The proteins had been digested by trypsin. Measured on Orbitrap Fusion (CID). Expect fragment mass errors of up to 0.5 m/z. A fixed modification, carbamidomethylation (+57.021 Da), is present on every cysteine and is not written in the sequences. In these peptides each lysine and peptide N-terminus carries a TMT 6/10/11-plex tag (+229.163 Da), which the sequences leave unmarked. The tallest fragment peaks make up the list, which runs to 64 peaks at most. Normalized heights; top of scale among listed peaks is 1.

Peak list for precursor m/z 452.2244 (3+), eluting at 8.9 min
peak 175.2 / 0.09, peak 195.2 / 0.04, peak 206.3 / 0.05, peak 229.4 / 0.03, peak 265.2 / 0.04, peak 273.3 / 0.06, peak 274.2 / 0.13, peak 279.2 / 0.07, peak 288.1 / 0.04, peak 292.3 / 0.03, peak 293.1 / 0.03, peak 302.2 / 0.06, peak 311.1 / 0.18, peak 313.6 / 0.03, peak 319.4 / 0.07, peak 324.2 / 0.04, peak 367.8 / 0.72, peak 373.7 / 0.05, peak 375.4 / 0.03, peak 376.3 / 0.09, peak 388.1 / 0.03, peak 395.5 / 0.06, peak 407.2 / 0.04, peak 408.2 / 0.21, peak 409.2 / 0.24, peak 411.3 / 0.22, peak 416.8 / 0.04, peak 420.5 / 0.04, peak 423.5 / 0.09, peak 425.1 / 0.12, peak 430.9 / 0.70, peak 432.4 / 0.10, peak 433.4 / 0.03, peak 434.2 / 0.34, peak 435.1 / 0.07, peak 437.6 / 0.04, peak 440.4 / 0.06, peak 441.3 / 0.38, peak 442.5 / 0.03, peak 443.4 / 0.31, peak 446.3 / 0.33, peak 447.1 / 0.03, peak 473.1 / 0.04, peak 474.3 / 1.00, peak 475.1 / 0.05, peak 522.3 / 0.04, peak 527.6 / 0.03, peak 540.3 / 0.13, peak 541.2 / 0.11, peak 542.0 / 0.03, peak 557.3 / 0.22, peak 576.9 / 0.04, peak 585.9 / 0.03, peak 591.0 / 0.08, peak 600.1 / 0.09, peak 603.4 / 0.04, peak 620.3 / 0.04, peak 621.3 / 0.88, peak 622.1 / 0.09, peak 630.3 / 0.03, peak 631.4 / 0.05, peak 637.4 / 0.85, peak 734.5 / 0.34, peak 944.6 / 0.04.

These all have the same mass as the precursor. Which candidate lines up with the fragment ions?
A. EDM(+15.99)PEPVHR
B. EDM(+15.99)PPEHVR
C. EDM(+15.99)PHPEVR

It's B: EDM(+15.99)PPEHVR.

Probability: 99%
Matched peaks:
175.2: y1
274.2: y2
411.3: y3
540.3: y4
637.4: y5
319.4: y5++
734.5: y6
367.8: y6++
441.3: y7++
474.3: b2
621.3: b3
408.2: b5++
944.6: b6
591.0: b8++
522.3: y4-H2O
432.4: y7-H2O++
603.4: b3-H2O
622.1: b3 13C